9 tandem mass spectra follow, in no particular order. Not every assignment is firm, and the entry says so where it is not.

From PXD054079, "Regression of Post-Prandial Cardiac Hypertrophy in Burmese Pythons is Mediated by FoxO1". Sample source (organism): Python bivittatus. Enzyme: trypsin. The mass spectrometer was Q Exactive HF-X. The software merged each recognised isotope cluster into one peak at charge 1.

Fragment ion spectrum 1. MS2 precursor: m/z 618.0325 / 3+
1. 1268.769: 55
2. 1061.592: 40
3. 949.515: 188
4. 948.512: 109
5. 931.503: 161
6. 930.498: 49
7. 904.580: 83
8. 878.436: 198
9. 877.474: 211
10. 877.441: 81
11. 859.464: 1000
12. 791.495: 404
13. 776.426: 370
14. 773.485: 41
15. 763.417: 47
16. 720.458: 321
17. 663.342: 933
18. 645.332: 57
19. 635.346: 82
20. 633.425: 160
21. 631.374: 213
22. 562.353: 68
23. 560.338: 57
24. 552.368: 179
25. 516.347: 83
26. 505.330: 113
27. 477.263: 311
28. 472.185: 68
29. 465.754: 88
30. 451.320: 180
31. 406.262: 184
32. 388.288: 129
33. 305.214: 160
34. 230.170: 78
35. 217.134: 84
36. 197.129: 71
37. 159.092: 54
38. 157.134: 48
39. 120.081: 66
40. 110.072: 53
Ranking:
1. (tmtpro)-GDWITAIAS(-h2o)VTK(tmtpro) (confidence 0.40)
2. (tmtpro)-GDWITAIASVT(-h2o)K(tmtpro) (confidence 0.35)
Too few site-determining ions to place the modification firmly.
Ion assignments (top candidate):
859.464: b5-H2O
663.342: b3
791.495: y5
776.426: b4
720.458: y4
477.263: b2
877.474: b5
451.320: y1
552.368: y2
305.214: intact tag
633.425: y3-H2O
948.512: b6
904.580: y6
635.346: a3
645.332: b3-H2O
159.092: imm(W)
930.498: b6-H2O
773.485: y5-H2O
1061.592: b7

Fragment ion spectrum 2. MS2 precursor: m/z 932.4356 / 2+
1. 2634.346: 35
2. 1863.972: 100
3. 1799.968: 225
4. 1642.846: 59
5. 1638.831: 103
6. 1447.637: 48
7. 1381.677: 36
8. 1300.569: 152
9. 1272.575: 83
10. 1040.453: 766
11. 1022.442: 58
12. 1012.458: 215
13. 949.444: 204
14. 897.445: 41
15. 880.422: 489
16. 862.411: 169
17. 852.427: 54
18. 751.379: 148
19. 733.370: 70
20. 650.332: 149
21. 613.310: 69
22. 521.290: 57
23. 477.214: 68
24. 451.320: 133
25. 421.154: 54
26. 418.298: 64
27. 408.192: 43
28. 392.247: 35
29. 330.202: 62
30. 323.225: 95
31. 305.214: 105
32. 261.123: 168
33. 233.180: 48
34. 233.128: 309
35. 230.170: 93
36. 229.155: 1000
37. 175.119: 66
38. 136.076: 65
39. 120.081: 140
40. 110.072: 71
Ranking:
1. (tmtpro)-SEETEC(cam)PYFSTPL (confidence 0.99)
Elemental formula: C76[13C]7H123N15[15N]2O29S | Precursor mass error: -0.1 ppm
Ion assignments:
229.155: y2
1040.453: b6
880.422: b5
233.128: PY-CO internal
1012.458: a6
862.411: b5-H2O
261.123: PY internal
1300.569: b8
650.332: b3
751.379: b4
120.081: imm(F)
305.214: intact tag
1272.575: a8
733.370: b4-H2O
136.076: imm(Y)
330.202: y3
1022.442: b6-H2O
521.290: b2
421.154: C(cam)PY internal
852.427: a5
1447.637: b9
408.192: PYF internal
392.247: b1

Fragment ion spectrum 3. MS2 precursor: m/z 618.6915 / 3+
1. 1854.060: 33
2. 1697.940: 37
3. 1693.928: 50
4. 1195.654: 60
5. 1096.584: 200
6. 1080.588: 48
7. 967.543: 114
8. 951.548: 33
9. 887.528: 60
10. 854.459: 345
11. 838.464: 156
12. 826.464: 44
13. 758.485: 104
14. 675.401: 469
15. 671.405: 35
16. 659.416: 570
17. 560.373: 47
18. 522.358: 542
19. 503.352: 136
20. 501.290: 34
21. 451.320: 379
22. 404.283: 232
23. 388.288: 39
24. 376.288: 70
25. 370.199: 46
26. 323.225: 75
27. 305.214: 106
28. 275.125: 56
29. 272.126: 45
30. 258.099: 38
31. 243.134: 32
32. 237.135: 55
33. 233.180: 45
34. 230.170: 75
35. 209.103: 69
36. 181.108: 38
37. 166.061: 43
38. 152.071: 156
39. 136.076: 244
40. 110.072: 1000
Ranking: no peptide assigned

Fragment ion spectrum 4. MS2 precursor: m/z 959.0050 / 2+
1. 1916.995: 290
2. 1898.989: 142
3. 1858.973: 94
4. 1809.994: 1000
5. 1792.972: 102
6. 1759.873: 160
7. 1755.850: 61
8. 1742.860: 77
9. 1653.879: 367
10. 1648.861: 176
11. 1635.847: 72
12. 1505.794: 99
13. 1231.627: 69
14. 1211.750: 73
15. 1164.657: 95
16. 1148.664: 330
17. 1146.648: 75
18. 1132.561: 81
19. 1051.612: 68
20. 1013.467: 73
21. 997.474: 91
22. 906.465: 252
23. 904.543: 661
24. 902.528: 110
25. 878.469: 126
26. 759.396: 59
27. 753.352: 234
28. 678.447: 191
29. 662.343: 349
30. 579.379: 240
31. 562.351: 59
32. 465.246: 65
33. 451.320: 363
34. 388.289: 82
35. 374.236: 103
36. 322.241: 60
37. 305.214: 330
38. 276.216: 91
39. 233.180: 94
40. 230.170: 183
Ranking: no peptide assigned

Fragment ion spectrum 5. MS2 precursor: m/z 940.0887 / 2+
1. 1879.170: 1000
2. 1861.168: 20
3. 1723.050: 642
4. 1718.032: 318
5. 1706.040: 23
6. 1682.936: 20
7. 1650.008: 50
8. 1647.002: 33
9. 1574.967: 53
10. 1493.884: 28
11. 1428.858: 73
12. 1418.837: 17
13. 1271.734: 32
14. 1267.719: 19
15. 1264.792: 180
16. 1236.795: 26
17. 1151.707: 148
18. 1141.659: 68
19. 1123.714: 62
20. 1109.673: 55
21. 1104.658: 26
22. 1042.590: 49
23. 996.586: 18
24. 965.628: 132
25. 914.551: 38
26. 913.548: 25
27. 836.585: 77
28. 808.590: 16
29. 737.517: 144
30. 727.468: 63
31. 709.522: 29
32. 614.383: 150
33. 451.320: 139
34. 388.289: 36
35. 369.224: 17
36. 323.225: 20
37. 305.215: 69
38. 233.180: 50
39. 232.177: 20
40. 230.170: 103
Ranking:
1. (tmtpro)-K(tmtpro)VEWIYK(tmtpro) isolated at M+1 (confidence 0.99)
Elemental formula: C72[13C]21H147N13[15N]6O20
Ion assignments:
1264.792: b5
614.383: y2
1151.707: b4
737.517: b1
451.320: y1
965.628: b3
836.585: b2
305.215: intact tag
1141.659: y6
727.468: y3
1123.714: a4
1042.590: y5
914.551: y4 iso1
709.522: a1
1236.795: a5
913.548: y4
808.590: a2

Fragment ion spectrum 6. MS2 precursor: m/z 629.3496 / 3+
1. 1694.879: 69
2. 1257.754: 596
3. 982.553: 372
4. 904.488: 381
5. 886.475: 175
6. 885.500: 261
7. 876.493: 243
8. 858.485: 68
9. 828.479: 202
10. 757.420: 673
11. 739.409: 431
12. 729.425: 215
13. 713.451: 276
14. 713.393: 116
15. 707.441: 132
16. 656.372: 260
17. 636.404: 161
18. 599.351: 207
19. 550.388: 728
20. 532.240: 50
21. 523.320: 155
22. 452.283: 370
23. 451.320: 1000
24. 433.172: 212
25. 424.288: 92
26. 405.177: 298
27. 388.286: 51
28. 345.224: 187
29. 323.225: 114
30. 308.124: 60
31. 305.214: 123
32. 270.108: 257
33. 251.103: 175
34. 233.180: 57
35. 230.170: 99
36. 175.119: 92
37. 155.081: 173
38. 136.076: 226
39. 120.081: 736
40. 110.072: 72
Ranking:
1. (tmtpro)-FFGTFPGN(deam)YVK(tmtpro) (confidence 0.99)
Elemental formula: C80[13C]14H134N14[15N]4O22 | Precursor mass error: -0.1 ppm
Ion assignments:
451.320: y1
120.081: imm(F)
550.388: y2
757.420: b4
739.409: b4-H2O
904.488: b5
982.553: y6
452.283: b1
713.451: y3
885.500: y5
656.372: b3
270.108: PGN(deam) internal
876.493: a5
136.076: imm(Y)
729.425: a4
433.172: PGN(deam)Y internal
599.351: b2
828.479: y4
886.475: b5-H2O
155.081: PG internal
305.214: intact tag
424.288: a1
532.240: PGN(deam)YV internal

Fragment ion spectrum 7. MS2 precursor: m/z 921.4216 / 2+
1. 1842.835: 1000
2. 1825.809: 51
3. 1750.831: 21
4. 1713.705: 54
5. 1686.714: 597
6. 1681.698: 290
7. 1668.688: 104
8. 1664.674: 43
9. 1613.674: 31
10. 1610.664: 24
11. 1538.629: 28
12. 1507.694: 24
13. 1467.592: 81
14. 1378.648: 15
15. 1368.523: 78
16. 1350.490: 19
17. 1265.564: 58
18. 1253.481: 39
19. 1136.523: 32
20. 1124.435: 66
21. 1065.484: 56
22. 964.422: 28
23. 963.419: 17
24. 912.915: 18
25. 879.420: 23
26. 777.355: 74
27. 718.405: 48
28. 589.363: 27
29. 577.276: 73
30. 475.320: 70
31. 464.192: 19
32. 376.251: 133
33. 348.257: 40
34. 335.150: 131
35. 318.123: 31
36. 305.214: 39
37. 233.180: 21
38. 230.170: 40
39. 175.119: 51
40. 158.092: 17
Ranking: no reliable match

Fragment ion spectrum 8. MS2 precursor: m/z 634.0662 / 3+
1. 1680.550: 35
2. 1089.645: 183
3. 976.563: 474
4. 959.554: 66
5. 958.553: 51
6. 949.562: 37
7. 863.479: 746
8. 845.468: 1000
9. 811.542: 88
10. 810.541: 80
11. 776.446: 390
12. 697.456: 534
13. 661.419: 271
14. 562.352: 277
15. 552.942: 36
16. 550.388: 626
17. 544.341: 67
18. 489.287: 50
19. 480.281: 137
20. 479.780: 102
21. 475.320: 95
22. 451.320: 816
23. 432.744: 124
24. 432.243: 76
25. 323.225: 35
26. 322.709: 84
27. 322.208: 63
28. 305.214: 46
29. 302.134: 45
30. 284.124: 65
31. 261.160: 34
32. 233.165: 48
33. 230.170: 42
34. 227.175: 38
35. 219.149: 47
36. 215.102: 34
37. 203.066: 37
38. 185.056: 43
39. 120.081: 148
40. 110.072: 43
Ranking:
1. (tmtpro)-GLSVDSLLLFVK(tmtpro) isolated at M+1 (confidence 0.99)
Elemental formula: C77[13C]14H153N15[15N]4O23
Ion assignments:
845.468: b6-H2O
451.320: y1
863.479: b6
550.388: y2
697.456: y3
976.563: b7
776.446: b5
562.352: b3
661.419: b4
1089.645: b8
120.081: imm(F)
475.320: b2
811.542: y4 iso1
810.541: y4
544.341: b3-H2O
959.554: b7-H2O iso1
284.124: SVD-H2O internal
958.553: b7-H2O
233.165: LF-CO internal
305.214: intact tag
302.134: SVD internal
185.056: DS-H2O internal
227.175: LL internal
203.066: DS internal
261.160: LF internal
215.102: VD internal

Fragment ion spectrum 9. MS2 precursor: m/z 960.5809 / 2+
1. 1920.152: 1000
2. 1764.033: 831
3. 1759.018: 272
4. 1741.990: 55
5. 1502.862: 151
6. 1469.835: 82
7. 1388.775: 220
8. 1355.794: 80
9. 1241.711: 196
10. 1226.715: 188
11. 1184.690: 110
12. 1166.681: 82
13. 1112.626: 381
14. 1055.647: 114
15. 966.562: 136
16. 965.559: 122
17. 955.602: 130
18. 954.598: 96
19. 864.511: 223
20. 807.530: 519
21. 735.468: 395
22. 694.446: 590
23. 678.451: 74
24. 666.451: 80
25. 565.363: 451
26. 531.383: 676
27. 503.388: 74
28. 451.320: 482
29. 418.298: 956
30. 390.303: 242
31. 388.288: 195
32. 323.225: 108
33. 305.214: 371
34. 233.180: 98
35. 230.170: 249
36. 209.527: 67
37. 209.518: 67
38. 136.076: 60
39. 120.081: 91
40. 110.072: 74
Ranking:
1. (tmtpro)-LIYLFTEGINK(tmtpro) isolated at M+1 (confidence 0.99)
Elemental formula: C79[13C]14H149N15[15N]4O23
Ion assignments:
418.298: b1
531.383: b2
694.446: b3
807.530: b4
451.320: y1
565.363: y2
735.468: y4
1112.626: y7
305.214: intact tag
390.303: a1
864.511: y5
1388.775: y9
1241.711: b8
966.562: y6 iso1
955.602: b5 iso1
965.559: y6
1055.647: b6
1184.690: b7
954.598: b5
120.081: imm(F)
1166.681: b7-H2O
666.451: a3
678.451: y3
503.388: a2
136.076: imm(Y)